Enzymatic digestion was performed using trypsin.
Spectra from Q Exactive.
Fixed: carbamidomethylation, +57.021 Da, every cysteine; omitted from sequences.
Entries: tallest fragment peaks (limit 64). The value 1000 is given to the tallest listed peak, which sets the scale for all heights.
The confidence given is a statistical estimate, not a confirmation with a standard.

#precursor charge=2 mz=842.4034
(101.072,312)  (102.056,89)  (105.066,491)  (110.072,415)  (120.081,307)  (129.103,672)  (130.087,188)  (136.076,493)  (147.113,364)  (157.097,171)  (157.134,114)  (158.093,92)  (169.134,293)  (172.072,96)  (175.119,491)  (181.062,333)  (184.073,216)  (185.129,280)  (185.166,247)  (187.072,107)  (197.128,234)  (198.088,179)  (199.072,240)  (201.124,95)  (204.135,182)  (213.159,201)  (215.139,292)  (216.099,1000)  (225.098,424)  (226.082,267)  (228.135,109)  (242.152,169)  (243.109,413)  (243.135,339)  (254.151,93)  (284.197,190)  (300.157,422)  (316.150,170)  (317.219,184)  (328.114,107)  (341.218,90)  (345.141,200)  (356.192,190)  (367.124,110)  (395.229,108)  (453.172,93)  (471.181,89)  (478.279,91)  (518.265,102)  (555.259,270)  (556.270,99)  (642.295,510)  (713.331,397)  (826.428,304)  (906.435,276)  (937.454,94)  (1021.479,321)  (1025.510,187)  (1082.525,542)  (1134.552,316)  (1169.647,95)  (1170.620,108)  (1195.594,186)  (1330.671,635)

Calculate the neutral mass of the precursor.
1682.792 Da. Working: subtract the proton mass 1.00728 from the m/z, then multiply by 2.

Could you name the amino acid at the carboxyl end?
That is lysine (K).

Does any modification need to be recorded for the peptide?
Modifications to report: none.

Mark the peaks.
101.072 → imm(Q)
102.056 → imm(E)
120.081 → imm(F)
129.103 → y_1-H2O
130.087 → y_1-NH3
147.113 → y_1
198.088 → b_2-H2O
199.072 → b_2-NH3
216.099 → b_2
242.152 → int IGA
328.114 → b_3-NH3
345.141 → b_3
395.229 → y_3
471.181 → b_5-H2O
555.259 → y_4
642.295 → y_5
713.331 → y_6
826.428 → y_7
937.454 → y_8-NH3
1025.510 → y_9
1082.525 → y_10

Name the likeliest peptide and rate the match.
#1 SQEGSIGAQLASCFTK	99%

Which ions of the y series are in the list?
y1, y3, y4, y5, y6, y7, y9 and y10.

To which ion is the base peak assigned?
Ion b_2 is the peak at m/z 216.099: the first 2 residues (SQ), charge 1+.